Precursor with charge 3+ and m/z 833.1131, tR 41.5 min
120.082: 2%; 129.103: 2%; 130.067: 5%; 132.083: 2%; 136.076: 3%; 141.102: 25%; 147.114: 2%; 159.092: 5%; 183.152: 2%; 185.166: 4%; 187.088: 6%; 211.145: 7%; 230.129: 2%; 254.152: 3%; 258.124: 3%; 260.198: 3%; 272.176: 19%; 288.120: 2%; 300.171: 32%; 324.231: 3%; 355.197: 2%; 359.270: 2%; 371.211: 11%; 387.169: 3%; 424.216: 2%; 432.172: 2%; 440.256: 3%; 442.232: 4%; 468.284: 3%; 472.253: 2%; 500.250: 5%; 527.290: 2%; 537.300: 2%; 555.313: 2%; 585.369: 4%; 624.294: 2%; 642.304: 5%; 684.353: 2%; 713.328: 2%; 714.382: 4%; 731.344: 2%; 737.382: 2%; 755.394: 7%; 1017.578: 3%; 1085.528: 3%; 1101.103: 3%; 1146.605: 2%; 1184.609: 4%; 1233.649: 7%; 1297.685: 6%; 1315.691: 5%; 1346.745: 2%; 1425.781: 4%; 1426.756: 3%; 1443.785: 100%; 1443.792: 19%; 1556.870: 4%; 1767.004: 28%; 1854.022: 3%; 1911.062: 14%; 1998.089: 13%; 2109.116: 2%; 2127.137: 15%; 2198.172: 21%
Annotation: 147.114 is y1 | 260.198 is y2 | 359.270 is y3 | 585.369 is y5 | 1017.578 is y8 | 1146.605 is y9 | 1233.649 is y10 | 1346.745 is y11 | 1443.785 is y12 | 1556.870 is y13 | 1767.004 is y15 | 1854.022 is y16 | 1911.062 is y17 | 1998.089 is y18 | 2127.137 is y19 | 2198.172 is y20 | 300.171 is b2 | 371.211 is b3 | 500.250 is b4 | 731.344 is b7 | 129.103 is y1-H2O | 1425.781 is y12-H2O | 1426.756 is y12-NH3 | 2109.116 is y19-H2O | 713.328 is b7-H2O | 272.176 is a2 | 472.253 is a4 | 183.152 is PL-CO internal | 211.145 is PL internal | 230.129 is WA-CO internal | 258.124 is WA internal | 288.120 is AES internal | 324.231 is PLI internal | 355.197 is GSPL internal | 387.169 is WAE internal | 120.082 is imm F | 159.092 is imm W
Assignment: LWAESGSPLIPLSEFREPEVLK
Match confidence: 0.99
Other contenders: none close
Formula: C116H181N27O34 | Monoisotopic mass: 2496.3264 Da | Precursor mass error: -3.6 ppm | Explained intensity: 72% | Cleavages seen: 16 of 21 | From protein: Universal stress protein PHOS32-like (E5676_scaffold352G001270, A0A5A7TSD0) | Location: 52-73 | Neutral mass: 2496.317 Da | Order not shown by the fragments: L1-W2, P8-L9, F15-E17, P18-E19

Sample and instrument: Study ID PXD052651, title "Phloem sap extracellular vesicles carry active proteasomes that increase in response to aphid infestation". Sample organism: Cucumis melo var. momordica. Conditions of this sample: material: phloem sap extracellular vesicles. Enzymatic digestion was performed using trypsin. MS instrument: TripleTOF 5600.